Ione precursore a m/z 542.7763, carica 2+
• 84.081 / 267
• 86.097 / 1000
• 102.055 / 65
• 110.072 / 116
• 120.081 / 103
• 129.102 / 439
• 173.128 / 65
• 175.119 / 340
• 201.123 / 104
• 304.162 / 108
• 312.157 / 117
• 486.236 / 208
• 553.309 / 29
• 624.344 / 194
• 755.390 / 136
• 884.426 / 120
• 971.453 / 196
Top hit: ISEMASYRK
Est. probability: 99%
Lower-ranked matches: none found
PTMs: none; Monoisotopic mass: 1083.5383 Da; Precursor error: -0.2 ppm; Intensity explained: 85%; Cleavages seen: 5 of 8; From protein: Leucine-responsive regulatory protein (lrp, Q88CB0); Location: 120-128; Taxon: Pseudomonas putida; Precursor neutral mass: 1083.538 Da; Residues whose order the peaks leave open: S6-K9
Matched peaks: 84.081 imm K-NH3, 86.097 imm L/I, 102.055 imm E, 129.102 y1-H2O, 173.128 a2, 201.123 b2, 304.162 y5-NH3++, 312.157 b3-H2O, 486.236 y8++, 553.309 y4, 624.344 y5, 755.390 y6, 884.426 y7, 971.453 y8

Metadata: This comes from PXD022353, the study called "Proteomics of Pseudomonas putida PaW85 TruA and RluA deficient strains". Organism: Pseudomonas putida KT2440. Experimental condition: strain: PaW85 (KT2440 isogenic); material: whole cells; genotype: rluA deletion; medium: M9 glucose + casamino acids; time: mid-log phase. The protease here was trypsin. Source instrument: LTQ Orbitrap XL.